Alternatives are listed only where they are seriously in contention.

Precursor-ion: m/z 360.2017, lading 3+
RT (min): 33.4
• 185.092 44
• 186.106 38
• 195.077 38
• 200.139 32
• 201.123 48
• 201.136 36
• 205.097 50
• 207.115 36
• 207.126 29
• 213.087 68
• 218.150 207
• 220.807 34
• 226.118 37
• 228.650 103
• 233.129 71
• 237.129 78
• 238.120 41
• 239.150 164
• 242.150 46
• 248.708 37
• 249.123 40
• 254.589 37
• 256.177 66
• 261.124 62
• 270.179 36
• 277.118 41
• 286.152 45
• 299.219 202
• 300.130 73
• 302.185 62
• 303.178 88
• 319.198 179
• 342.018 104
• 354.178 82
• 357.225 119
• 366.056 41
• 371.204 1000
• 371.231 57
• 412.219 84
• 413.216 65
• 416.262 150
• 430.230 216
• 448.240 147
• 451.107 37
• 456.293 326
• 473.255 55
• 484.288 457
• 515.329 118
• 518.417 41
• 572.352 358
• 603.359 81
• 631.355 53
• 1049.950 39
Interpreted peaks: {"186.106": "b3^2", "200.139": "y2-H2O", "201.123": "y2-NH3", "218.150": "y2", "239.150": "b2-NH3", "249.123": "internal-FE-CO", "256.177": "b2", "277.118": "internal-FE", "319.198": "y3", "354.178": "b3-NH3", "371.204": "b3", "430.230": "y4-H2O", "448.240": "y4", "456.293": "a4", "484.288": "b4", "603.359": "a5", "631.355": "b5"}
Plausible peptides:
1) VRDLFETAK [firm]
Modified residues: none
Formula: C48H79N13O15
Explained intensity: 55%
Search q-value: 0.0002
Protein match: ATP-dependent zinc metalloprotease FtsH (ftsH-2, Q8KFM5)
Position in protein: 290-298
Taxon: Chlorobaculum tepidum
Neutral mass: 1077.583 Da
Order taken from the database: V1-R2, A8-K9

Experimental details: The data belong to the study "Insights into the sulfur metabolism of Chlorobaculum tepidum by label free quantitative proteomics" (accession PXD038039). In terms of species, the sample is from Chlorobaculum tepidum TLS. The sample: material: extracellular sulfur globules; time: 20 hours post incubation. enzyme=trypsin. Fragmentation was done with HCD.